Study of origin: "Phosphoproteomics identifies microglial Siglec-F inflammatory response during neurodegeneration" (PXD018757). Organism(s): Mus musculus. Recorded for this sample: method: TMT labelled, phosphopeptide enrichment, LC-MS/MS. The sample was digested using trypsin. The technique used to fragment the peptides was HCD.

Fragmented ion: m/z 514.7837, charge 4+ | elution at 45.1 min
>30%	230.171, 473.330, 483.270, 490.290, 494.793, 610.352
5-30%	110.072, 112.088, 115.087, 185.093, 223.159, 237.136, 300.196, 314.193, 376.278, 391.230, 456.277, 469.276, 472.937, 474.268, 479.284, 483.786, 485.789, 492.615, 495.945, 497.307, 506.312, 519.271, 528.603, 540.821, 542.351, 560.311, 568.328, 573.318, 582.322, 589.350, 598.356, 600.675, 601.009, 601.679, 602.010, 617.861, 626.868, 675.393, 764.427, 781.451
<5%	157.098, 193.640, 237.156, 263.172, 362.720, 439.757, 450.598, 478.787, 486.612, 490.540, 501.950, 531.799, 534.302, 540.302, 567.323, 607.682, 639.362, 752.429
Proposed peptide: [TMT6plex]-RSPGPGPSPTPRS[Phospho]PK[TMT6plex]
Chance of being right: 80%
Other candidates: [TMT6plex]-RSPGPGPSPT[Phospho]PRSPK[TMT6plex] (15%)
Same sequence; the site is what is uncertain.
Source protein: Calmodulin-regulated spectrin-associated protein 3 (Camsap3, Q80VC9)
Protein's organism: Mus musculus
Fragment assignments under the best match:
* 112.088 = imm R-NH3
* 157.098 = internal SP-CO
* 185.093 = internal SP
* 193.640 = b1^2+
* 230.171 = cleaved tag
* 237.156 = b2^2+
* 314.193 = b4^2+
* 362.720 = b5^2+
* 376.278 = y1
* 391.230 = b6^2+
* 439.757 = b7^2+
* 456.277 = b2-NH3
* 472.937 = b12^3+
* 473.330 = y2
* 474.268 = b8-H2O^2+
* 483.270 = b8^2+
* 490.290 = precursor-H3PO4^4+
* 490.540 = precursor-H3PO4^4+ isotope
* 497.307 = y7-H3PO4^2+
* 528.603 = b13^3+
* 531.799 = b9^2+
* 540.821 = y8-H3PO4^2+
* 573.318 = b10-H2O^2+
* 582.322 = b10^2+
* 589.350 = y9-H3PO4^2+
* 610.352 = b4-NH3
* 617.861 = y10-H3PO4^2+
* 764.427 = b6-NH3
* 781.451 = b6